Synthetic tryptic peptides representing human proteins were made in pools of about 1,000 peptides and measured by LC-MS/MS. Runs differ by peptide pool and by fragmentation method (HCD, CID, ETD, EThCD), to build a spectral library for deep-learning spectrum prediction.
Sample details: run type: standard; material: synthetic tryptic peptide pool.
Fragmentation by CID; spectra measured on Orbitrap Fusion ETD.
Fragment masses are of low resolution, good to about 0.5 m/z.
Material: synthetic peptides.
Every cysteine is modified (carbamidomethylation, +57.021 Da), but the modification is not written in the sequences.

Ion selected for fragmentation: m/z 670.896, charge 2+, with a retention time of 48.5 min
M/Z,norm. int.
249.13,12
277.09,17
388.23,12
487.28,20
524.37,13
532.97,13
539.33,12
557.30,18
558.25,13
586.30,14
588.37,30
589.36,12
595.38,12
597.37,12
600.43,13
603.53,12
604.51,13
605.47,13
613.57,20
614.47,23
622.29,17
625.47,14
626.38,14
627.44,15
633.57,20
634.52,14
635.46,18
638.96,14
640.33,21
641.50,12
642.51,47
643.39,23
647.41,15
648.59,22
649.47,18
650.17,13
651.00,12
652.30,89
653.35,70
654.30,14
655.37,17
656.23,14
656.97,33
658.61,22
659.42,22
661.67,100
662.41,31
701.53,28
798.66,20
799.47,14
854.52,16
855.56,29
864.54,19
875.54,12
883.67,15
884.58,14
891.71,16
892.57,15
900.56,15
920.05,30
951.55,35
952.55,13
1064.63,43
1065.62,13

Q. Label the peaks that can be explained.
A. 388.23 y(3) | 487.28 y(4) | 588.37 y(5) | 701.53 y(6) | 864.54 y(7) | 951.55 y(8) | 1064.63 y(9) | 532.97 y(9)++ | 614.47 y(10)++ | 277.09 b(2) | 640.33 b(5) | 854.52 b(7) | 622.29 b(5)-H2O | 249.13 a(2) | 661.67 prec-H2O++ | 589.36 y(5) iso1 | 641.50 b(5) iso1 | 952.55 y(8) iso1 | 1065.62 y(9) iso1

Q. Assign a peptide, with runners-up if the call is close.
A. LYLSYLTVLQK
Confidence: high, 99%

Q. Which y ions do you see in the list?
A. y3, y4, y5, y6, y7, y8, y9 and y10.